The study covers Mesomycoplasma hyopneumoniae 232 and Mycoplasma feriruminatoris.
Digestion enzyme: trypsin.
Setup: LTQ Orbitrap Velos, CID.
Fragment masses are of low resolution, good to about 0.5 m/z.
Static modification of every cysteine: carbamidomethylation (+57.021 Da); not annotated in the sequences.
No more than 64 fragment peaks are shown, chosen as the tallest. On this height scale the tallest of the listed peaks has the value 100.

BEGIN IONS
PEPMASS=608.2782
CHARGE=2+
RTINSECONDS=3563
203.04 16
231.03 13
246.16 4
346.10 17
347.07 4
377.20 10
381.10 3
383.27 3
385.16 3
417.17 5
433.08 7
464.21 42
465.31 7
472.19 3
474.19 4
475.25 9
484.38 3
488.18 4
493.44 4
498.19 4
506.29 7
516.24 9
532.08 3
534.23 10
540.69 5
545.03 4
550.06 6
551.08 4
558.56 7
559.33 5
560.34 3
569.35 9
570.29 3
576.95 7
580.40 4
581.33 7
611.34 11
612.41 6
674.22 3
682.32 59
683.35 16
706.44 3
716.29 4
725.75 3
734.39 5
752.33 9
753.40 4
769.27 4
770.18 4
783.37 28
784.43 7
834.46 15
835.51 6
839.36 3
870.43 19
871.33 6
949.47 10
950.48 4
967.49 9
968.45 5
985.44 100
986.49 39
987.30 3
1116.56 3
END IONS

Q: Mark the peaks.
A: 203.04 (a2); 231.03 (b2); 246.16 (y2); 346.10 (b3); 377.20 (y3); 433.08 (b4); 464.21 (y4); 465.31 (y4 13C); 516.24 (b5-H2O); 534.23 (b5); 611.34 (y5); 682.32 (y6); 683.35 (y6 13C); 734.39 (b7-H2O); 752.33 (b7); 753.40 (b7 13C); 783.37 (y7); 784.43 (y7 13C); 839.36 (b8); 870.43 (y8); 871.33 (y8 13C); 967.49 (y9-H2O); 985.44 (y9); 986.49 (y9 13C); 1116.56 (y10)

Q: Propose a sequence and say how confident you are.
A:
1. VMDSTAFSMAR, secure

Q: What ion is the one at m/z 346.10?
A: The m/z 346.10 peak is b3, meaning the first 3 residues (VMD), charge 1+.

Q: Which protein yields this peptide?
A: Uridylate kinase (pyrH, Q600A4, Mesomycoplasma hyopneumoniae), residues 195 to 205.

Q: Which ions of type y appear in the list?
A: y2, y3, y4, y5, y6, y7, y8, y9 and y10.